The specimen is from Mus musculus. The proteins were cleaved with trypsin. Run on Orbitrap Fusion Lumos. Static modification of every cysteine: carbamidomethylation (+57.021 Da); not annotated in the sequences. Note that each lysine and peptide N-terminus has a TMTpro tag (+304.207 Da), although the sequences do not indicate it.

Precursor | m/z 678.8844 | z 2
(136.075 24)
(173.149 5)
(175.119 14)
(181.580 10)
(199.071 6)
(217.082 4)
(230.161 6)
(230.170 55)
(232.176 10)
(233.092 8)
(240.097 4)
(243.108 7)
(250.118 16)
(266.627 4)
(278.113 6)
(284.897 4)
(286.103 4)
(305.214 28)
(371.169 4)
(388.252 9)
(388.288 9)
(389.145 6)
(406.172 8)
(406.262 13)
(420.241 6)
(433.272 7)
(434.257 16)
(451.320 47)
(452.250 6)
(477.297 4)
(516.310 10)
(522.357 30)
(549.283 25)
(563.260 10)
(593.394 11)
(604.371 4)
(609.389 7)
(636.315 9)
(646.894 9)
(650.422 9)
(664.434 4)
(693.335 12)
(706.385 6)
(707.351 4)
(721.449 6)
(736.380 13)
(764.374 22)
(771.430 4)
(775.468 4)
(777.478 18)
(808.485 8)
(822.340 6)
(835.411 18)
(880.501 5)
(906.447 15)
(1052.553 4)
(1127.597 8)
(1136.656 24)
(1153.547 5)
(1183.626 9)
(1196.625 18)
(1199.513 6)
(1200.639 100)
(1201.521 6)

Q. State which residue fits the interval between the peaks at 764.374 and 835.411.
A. Gap of 71.037 observed, consistent with residue mass 71.037 for alanine (A).

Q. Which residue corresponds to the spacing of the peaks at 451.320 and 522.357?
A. Gap: 71.037 | Match: alanine (A) | Residue mass: 71.037

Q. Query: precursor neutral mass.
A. 1355.754 Da, calculated as (m/z − 1.00728) × 2.

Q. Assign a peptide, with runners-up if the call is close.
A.
* EDSGAAAK 0.99

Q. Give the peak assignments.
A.
  451.32 y1
  522.36 y2
  593.39 y3
  664.43 y4
  721.45 y5
  808.49 y6
  434.26 b1
  549.28 b2
  636.32 b3
  693.34 b4
  764.37 b5
  835.41 b6
  906.45 b7
  406.26 a1
  736.38 a5
  305.21 tag ion

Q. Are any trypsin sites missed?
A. There are none.

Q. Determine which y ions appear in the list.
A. y1, y2, y3, y4, y5 and y6.

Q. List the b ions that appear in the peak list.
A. b1, b2, b3, b4, b5, b6 and b7.